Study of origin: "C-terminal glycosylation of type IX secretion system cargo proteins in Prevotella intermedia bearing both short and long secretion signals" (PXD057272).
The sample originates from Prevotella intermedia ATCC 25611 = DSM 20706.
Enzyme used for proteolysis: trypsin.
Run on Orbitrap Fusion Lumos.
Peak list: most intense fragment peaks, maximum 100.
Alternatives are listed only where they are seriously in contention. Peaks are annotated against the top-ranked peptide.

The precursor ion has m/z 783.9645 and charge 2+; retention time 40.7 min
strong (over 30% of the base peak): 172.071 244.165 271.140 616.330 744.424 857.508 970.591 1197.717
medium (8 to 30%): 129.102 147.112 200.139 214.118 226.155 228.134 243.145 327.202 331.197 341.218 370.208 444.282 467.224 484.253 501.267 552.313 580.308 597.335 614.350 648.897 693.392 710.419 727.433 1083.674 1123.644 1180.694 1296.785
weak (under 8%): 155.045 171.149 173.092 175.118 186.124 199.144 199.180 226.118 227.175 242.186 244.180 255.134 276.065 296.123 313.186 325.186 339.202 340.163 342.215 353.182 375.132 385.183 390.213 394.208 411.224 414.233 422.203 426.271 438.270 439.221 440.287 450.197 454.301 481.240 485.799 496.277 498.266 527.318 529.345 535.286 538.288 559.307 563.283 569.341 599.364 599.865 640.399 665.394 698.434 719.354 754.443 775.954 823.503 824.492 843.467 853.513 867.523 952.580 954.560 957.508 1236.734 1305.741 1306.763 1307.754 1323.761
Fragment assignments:
  129.102 y1-H2O
  147.112 y1
  155.045 b2-NH3
  171.149 internal VV-CO
  172.071 b2
  186.124 internal KG
  199.144 internal VV
  199.180 internal II-CO
  200.139 internal NI-CO
  214.118 internal NV
  226.155 y2-H2O
  227.175 internal II
  228.134 internal NI
  242.186 internal LK
  243.145 a3
  244.165 y2
  271.140 b3
  313.186 y3-H2O
  327.202 internal VNI
  331.197 y3
  341.218 internal NII
  342.215 a4
  353.182 b4-NH3
  370.208 b4
  414.233 internal LKGD
  426.271 y4-H2O
  440.287 internal VNII
  444.282 y4
  454.301 internal NIIL
  467.224 b5-NH3
  484.253 b5
  485.799 y9²⁺
  559.307 y5
  569.341 a6
  580.308 b6-NH3
  597.335 b6
  599.364 y11²⁺
  599.865 y11²⁺ M+1
  616.330 y6
  648.897 y12²⁺
  693.392 b7-NH3
  698.434 y13²⁺
  710.419 b7
  744.424 y7
  823.503 b8
  857.508 y8
  952.580 y9-H2O
  970.591 y9
  1083.674 y10
  1123.644 b11
  1180.694 y11-NH3
  1197.717 y11
  1236.734 b12
  1296.785 y12
  1305.741 b13-H2O
  1323.761 b13
Rank 1: GNVVNIILKGDISPK, about even; else GNVVNIILKGDLSPK, about even
The sequence fits with Ile and with Leu.
Precursor neutral mass: 1565.914 Da